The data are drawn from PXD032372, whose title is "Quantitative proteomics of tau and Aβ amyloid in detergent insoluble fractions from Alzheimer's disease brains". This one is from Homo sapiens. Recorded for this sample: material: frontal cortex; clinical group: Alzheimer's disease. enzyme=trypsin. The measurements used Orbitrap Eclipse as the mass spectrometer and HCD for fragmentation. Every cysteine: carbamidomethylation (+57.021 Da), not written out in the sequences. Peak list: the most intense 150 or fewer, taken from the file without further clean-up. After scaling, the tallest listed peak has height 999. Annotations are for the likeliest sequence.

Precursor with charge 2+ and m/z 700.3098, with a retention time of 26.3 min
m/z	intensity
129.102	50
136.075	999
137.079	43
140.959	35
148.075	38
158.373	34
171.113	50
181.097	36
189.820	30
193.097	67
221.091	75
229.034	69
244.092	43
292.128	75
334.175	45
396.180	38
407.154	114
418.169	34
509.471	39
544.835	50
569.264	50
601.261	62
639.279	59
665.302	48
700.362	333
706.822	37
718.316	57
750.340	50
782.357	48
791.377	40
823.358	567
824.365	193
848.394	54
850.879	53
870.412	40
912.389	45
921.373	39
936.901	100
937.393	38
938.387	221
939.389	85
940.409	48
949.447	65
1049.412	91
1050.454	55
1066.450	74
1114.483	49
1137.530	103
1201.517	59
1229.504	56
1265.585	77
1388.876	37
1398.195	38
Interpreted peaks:
- 639.279: y6
- 823.358: y8
- 938.387: y9
- 1066.450: y10
- 1229.504: y11
- 171.113: b2
- 334.175: b3
- 848.394: b8
- 129.102: y1-H2O
- 921.373: y9-NH3
- 1049.412: y10-NH3
- 244.092: internal QD
- 292.128: internal YQ
- 407.154: internal YQD
- 136.075: Imm-Y
- 137.079: Imm-Y iso1
- 824.365: y8 iso1
- 939.389: y9 iso1
Top candidate: VAYQDPSSGCTSK (high, 99%)
Calculated mass: 1398.6085 Da
Explained intensity: 58%
Cleavages seen: 6 of 12
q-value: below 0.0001
Protein: Ras and Rab interactor 1 (RIN1, Q13671)
Organism: Homo sapiens
Another precursor seems to contribute: YGDGGSSFQSTTGHCVHM[Oxidation]R (3+, m/z 700.62): b2 221.091, y5 718.316, y7 912.389, y9 1114.483, y10 1201.517